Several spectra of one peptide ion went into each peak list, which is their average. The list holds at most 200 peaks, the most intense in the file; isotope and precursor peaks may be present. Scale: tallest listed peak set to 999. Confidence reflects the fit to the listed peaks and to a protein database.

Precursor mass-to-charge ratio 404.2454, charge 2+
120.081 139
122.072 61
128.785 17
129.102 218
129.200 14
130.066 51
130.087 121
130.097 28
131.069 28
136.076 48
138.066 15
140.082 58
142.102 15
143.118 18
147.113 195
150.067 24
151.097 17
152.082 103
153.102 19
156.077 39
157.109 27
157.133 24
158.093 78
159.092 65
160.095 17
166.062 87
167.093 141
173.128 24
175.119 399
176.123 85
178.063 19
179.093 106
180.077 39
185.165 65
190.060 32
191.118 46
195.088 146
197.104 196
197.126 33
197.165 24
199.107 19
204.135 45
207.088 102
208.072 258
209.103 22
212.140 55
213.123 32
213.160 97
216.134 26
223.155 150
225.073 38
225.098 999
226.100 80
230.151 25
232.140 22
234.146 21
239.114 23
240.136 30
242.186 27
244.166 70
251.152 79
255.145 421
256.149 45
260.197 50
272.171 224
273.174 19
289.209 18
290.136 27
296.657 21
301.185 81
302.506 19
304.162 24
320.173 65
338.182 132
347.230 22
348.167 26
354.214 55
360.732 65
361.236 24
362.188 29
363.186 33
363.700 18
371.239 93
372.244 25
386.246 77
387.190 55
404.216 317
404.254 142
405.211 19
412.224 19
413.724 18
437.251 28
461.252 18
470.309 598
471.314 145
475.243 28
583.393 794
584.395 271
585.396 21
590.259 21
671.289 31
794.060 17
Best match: SHIVVPR
Confidence: near certain
Theoretical neutral mass: 806.4763 Da
Matched intensity: 59%
Backbone bonds with an ion: 6 of 6
Fragment annotation: 157.109 -> y1-H2O, 158.093 -> y1-NH3, 175.119 -> y1, 176.123 -> y1 M+1, 185.165 -> int. IV-CO, 197.104 -> a2, 197.126 -> int. VP, 207.088 -> b2-H2O, 213.160 -> int. IV, 223.155 -> int. HI-CO, 225.098 -> b2, 226.100 -> b2 M+1, 251.152 -> int. HI, 255.145 -> y2-NH3, 256.149 -> y2-NH3 M+1, 272.171 -> y2, 273.174 -> y2 M+1, 320.173 -> b3-H2O, 338.182 -> b3, 354.214 -> y3-NH3, 360.732 -> y6++, 361.236 -> y6++ M+1, 371.239 -> y3, 372.244 -> y3 M+1, 437.251 -> b4, 470.309 -> y4, 471.314 -> y4 M+1, 583.393 -> y5, 584.395 -> y5 M+1, 585.396 -> y5 M+2

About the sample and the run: The material is from Escherichia coli. Fragmentation used: HCD.